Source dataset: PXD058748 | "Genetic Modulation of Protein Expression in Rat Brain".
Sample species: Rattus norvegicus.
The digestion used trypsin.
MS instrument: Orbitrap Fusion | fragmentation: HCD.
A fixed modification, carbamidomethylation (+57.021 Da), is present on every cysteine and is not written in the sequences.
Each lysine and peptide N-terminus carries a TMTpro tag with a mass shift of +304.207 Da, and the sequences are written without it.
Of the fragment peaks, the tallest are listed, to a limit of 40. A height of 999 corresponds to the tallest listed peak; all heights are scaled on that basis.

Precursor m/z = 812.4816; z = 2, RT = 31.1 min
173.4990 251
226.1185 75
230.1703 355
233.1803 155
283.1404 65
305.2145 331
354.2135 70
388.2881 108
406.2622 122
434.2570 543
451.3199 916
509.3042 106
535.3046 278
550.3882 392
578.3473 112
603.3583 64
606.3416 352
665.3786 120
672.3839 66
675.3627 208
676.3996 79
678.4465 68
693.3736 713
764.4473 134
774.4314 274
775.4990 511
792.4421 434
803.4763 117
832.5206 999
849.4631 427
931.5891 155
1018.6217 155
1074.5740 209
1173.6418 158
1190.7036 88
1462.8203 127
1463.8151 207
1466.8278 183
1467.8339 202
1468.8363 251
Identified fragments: 451.3199 -> y1, 550.3882 -> y2, 678.4465 -> y3, 775.4990 -> y4, 832.5206 -> y5, 931.5891 -> y6, 1018.6217 -> y7, 1190.7036 -> y9, 434.2570 -> b1, 535.3046 -> b2, 606.3416 -> b3, 693.3736 -> b4, 792.4421 -> b5, 849.4631 -> b6, 1074.5740 -> b8, 1173.6418 -> b9, 675.3627 -> b4-H2O, 774.4314 -> b5-H2O, 406.2622 -> a1, 578.3473 -> a3, 665.3786 -> a4, 764.4473 -> a5, 803.4763 -> prec-H2O++, 226.1185 -> internal PQ, 283.1404 -> internal GPQ, 305.2145 -> intact tag
Best hit: ETASVGPQVK
Match probability: 99%
Chemical formula: C59[13C]14H124N14[15N]4O22; Monoisotopic mass: 1622.9489 Da; Precursor mass error: -0.1 ppm; Backbone bonds with an ion: 9 of 9; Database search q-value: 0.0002; Source protein: Zinc finger CCCH domain-containing protein 18 (Zc3h18, Q6TQE1); Protein positions: 496-505; Protein's organism: Rattus norvegicus; Precursor neutral mass: 1622.949 Da